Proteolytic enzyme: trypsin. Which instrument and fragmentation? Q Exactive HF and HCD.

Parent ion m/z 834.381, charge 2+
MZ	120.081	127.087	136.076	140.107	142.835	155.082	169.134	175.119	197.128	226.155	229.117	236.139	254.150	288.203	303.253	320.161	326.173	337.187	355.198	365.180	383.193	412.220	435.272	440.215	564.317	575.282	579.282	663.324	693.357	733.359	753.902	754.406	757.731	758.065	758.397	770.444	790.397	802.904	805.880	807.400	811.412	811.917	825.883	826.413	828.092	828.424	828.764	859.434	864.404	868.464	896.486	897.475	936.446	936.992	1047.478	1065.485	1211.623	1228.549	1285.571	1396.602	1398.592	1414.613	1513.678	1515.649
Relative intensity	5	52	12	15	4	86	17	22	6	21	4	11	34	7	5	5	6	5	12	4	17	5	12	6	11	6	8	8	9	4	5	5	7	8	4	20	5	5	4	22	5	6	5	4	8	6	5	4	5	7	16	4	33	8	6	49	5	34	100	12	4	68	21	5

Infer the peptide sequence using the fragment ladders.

With a charge of 2+, the precursor at m/z 834.381 amounts to 1666.747 Da as a neutral molecule.

y series, read from the C-terminus, starting from water plus a proton (19.018):
y1 175.119: +156.101 = R
y2 288.203: +113.084 = L/I
y3 435.272: +147.069 = F
y4 564.317: +129.045 = E
y5 693.357: +129.040 = E
y6 807.400: +114.043 = N
y7 936.446: +129.046 = E
y8 1065.485: +129.039 = E
y9 1228.549: +163.064 = Y
y10 1285.571: +57.022 = G
y11 1414.613: +129.042 = E
y12 1513.678: +99.065 = V
From the last y ion to the whole peptide (MH+): 154.08 = a gap (could be G + P, in either order)

b ions in order from the N-terminus, measured from a proton (1.007):
b2 155.082: +154.075 = a gap (could be G + P, in either order)
b3 254.150: +99.068 = V
b4 383.193: +129.043 = E
b5 440.215: +57.022 = G

Sequence with mass gaps: [154.075 Da]VEGYEENEEFLR. Each L may be isoleucine.

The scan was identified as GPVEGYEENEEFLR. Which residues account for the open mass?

The gap of 154.075 is GP, calculated 154.074.
The whole peptide comes to 1666.747 Da, against 1666.747 measured.

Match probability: 0.99
Peak labels:
| m/z | ion |
|---|---|
| 175.119 | y1+ +R |
| 288.203 | y2+ +L |
| 435.272 | y3+ +F |
| 564.317 | y4+ +E |
| 693.357 | y5+ +E |
| 807.400 | y6+ +N |
| 936.446 | y7+ +E |
| 1065.485 | y8+ +E |
| 1228.549 | y9+ +Y |
| 1285.571 | y10+ +G |
| 1414.613 | y11+ +E |
| 1513.678 | y12+ +V |
| 155.082 | b2+ +GP |
| 254.150 | b3+ +V |
| 383.193 | b4+ +E |
| 440.215 | b5+ +G |
| 1047.478 | y8-H2O+ |
| 1396.602 | y11-H2O+ |
| 236.139 | b3-H2O+ |
| 365.180 | b4-H2O+ |
| 127.087 | a2+ |
| 226.155 | a3+ |
| 355.198 | a4+ |
| 412.220 | a5+ |
| 169.134 | int(PV-CO) |
| 197.128 | int(PV) |
| 229.117 | int(VE) |
| 326.173 | int(PVE) |
| 120.081 | imm. F |
| 136.076 | imm. Y |